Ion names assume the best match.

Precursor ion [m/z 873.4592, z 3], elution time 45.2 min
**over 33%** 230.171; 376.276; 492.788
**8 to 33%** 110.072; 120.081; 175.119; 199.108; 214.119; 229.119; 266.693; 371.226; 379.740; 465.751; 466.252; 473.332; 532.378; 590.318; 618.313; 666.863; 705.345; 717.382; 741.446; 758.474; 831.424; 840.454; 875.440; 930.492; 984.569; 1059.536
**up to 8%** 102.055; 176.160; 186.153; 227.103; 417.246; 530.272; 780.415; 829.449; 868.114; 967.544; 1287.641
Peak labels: 376.276 y1 +K(+229.16) | 532.378 y2 +R | 266.693 y2^2 | 758.474 y4 +PE | 379.740 y4^2 | 984.569 y6 +PE | 492.788 y6^2 | 780.415 y11^2 | 618.313 b2 +(+229.16)-C(+57.02)K(+100.02) | 717.382 b3 +V | 831.424 b4 +N | 930.492 b5 +V | 465.751 b5^2 | 1059.536 b6 +E | 530.272 b6^2 | 1287.641 b8 +VE | 741.446 y4-NH3 | 371.226 y4-NH3^2 | 967.544 y6-NH3 | 590.318 a2 | 199.108 internal EP-CO | 214.119 internal VN | 227.103 internal EP | 229.119 internal VE | 102.055 imm(E) | 120.081 imm(F) | 230.171 tag ion | 466.252 b5^2+i
Possible sequences: {"(+229.16)-C(+57.02)K(+100.02)VNVEVEFAEPEPERK(+229.16)": "90%"}
Modified residues: a TMT 6/10/11-plex tag on the N-terminus, carbamidomethylation on C1, succinylation on K2 and a TMT 6/10/11-plex tag on K17; Calculated mass: 2617.3463 Da; Mass error: +3.6 ppm; Matched intensity: 82%; From protein: Titin (Ttn, A2ASS6); Species: Mus musculus; Precursor neutral mass: 2617.356 Da; Stretches of unproven order: C1-K2, V7-E8, F9-E11, P12-E13, P14-E15

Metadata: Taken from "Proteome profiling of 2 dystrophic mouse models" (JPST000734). The biological source of the sample is Mus musculus. Conditions of this sample: strain: C57BL/6 background; material: tibialis anterior muscle; health: mixed: healthy and Duchenne muscular dystrophy models; time: 16 weeks of age; multiplexed genotypes: wild type, mdx, mdx52 (3 mice each); fraction: IEF fraction 34. Digestion: trypsin. Instrument: Q Exactive (fragmentation by HCD).